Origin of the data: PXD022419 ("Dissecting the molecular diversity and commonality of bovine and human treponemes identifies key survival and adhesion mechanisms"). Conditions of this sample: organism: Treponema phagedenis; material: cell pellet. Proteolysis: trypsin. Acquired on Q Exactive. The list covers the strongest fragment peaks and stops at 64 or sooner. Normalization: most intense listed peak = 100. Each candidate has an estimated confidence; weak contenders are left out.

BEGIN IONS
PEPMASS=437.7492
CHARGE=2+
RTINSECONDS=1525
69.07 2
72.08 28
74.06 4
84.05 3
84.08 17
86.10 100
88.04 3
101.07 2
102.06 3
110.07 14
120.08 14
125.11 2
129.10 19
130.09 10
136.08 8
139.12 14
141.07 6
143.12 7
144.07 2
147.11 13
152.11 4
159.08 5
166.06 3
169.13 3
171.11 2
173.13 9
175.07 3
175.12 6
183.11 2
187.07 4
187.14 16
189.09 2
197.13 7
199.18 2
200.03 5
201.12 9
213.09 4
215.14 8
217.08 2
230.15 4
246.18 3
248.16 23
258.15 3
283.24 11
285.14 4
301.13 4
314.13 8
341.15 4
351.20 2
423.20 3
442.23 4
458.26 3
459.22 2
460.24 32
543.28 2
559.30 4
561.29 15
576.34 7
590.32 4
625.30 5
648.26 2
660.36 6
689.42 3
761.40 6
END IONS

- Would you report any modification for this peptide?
  None to report.

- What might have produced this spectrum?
  LTVTPDTK
Estimated confidence: near certain, 99%

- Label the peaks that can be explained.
  * 72.08 = immonium V
* 74.06 = immonium T
* 84.08 = immonium K-NH3
* 86.10 = immonium L/I
* 88.04 = immonium D
* 129.10 = y1-H2O
* 130.09 = y1-NH3
* 147.11 = y1
* 173.13 = int TV-CO
* 183.11 = int TV-H2O
* 187.14 = a2
* 189.09 = int DT-CO
* 197.13 = b2-H2O
* 201.12 = int TV
* 213.09 = int PD
* 215.14 = b2
* 217.08 = int DT
* 230.15 = y2-H2O
* 248.16 = y2
* 314.13 = int TPD
* 442.23 = y4-H2O
* 460.24 = y4
* 543.28 = y5-H2O
* 561.29 = y5
* 660.36 = y6
* 761.40 = y7

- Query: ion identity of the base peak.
  m/z: 86.10 | Ion: immonium L/I | Description: the immonium ion of leucine or isoleucine

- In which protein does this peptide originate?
  ATP-binding protein (FUT82_11435, A0A0B7GW93, Treponema phagedenis), residues 7 to 14.

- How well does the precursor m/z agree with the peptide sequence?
  Using the theoretical m/z of 437.7477, one obtains an error of +3.5 ppm.